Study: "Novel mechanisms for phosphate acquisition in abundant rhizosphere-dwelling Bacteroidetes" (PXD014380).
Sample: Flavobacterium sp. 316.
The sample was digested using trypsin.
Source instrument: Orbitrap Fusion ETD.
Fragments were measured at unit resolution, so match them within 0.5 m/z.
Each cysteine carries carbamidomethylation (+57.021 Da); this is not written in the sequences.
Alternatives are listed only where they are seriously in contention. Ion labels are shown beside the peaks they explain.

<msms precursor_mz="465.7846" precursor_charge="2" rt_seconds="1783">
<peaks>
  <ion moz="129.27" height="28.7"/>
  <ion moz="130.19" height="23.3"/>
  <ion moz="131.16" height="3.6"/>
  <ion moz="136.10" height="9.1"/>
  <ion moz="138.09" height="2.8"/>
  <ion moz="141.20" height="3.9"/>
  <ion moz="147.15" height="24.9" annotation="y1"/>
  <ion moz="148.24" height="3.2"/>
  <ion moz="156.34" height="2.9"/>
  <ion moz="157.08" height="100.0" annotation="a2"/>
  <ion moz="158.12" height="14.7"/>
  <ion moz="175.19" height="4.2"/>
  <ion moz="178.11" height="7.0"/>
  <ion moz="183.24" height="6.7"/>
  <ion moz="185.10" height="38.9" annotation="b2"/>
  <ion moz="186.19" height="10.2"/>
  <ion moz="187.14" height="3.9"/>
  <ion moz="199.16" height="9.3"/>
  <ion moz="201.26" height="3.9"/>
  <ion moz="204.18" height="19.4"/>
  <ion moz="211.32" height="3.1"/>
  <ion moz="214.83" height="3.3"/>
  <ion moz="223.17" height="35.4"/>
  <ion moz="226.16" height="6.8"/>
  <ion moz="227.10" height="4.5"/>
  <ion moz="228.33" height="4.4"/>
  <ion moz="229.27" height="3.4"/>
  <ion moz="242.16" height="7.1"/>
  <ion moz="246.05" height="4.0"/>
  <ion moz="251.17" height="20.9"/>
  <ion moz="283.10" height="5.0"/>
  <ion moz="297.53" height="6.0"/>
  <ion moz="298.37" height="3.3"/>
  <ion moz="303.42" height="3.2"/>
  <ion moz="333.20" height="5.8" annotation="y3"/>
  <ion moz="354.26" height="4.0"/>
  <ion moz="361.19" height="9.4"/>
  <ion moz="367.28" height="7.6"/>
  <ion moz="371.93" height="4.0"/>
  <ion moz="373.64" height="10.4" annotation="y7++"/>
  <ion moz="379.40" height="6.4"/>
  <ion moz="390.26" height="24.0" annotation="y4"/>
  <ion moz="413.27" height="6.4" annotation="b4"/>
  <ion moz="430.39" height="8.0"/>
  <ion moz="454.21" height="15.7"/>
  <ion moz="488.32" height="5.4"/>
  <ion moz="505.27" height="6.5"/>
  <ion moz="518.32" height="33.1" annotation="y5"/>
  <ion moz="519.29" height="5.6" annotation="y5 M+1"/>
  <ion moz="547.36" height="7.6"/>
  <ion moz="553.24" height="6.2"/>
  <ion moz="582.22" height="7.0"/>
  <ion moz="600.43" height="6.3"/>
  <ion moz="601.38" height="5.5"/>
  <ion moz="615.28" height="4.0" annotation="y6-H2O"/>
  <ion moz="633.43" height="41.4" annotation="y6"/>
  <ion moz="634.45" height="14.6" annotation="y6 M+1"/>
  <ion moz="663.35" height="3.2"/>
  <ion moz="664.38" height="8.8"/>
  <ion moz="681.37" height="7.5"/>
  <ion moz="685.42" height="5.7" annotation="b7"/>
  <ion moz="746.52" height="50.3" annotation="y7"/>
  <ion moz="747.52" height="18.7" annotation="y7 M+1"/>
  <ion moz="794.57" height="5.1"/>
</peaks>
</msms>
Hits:
* ALIDKGSVK (near certain)
Modifications: none
Chemical formula: C41H75N11O13
Calculated monoisotopic mass: 929.5546 Da
Intensity explained: 49%
Backbone bonds with an ion: 7 of 8
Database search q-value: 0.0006
Stretches of unproven order: A1-L2